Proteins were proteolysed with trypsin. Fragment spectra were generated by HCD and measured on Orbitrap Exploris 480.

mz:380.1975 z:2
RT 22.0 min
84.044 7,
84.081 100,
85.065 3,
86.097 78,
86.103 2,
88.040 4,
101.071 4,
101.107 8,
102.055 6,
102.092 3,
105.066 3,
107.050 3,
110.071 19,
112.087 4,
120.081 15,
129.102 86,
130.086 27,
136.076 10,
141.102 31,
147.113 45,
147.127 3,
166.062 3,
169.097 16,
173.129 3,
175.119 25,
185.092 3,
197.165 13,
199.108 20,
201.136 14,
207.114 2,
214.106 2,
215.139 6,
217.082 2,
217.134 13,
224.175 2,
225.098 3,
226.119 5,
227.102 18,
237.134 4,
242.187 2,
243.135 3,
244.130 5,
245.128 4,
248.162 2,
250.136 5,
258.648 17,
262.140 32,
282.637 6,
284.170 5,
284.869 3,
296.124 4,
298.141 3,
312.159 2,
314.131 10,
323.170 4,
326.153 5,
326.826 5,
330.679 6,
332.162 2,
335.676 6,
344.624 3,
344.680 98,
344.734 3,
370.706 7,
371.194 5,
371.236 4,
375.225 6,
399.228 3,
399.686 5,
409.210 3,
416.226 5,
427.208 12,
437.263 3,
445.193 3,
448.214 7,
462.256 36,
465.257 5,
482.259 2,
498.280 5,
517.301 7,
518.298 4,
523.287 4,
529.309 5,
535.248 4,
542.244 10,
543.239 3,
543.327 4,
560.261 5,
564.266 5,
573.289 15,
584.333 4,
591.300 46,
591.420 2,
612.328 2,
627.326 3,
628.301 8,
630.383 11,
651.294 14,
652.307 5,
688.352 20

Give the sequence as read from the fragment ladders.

The 2+ precursor at m/z 380.1975 corresponds to a neutral mass of 758.380 Da.

Take water plus a proton (19.018) as the start and read the y series from the C-terminus:
y1 147.113: +128.095 = K
y2 262.140: +115.027 = D
y3 375.225: +113.085 = L/I
y4 462.256: +87.031 = S
y5 591.300: +129.044 = E
y6 688.352: +97.052 = P
Remaining mass between the last y ion and MH+: 71.04 = A

b series, N-terminal residue first, counted from a proton (1.007):
b2 169.097: +168.090 = a mass that would fit A + P
b3 298.141: +129.044 = E

The peptide comes out as APESIDK, calculated mass 758.381 Da. Note that the steps do not separate L from I.

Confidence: very high
Matched peaks: imm E-H2O at 84.04 | imm K-NH3 at 84.08 | imm L/I at 86.10 | imm D at 88.04 | imm K at 101.11 | imm E at 102.06 | y1-H2O at 129.10 | y1-NH3 at 130.09 | a2 at 141.10 | y1 at 147.11 | b2 at 169.10 | int PE-CO at 199.11 | int ES at 217.08 | int PE at 227.10 | y2-H2O at 244.13 | y2 at 262.14 | b3 at 298.14 | y6-H2O^2 at 335.68 | y6^2 at 344.68 | precursor-H2O^2 at 371.19 | y3 at 375.23 | int ESID at 445.19 | y4 at 462.26 | int PESID at 542.24 | y5-H2O at 573.29 | y5 at 591.30 | y6 at 688.35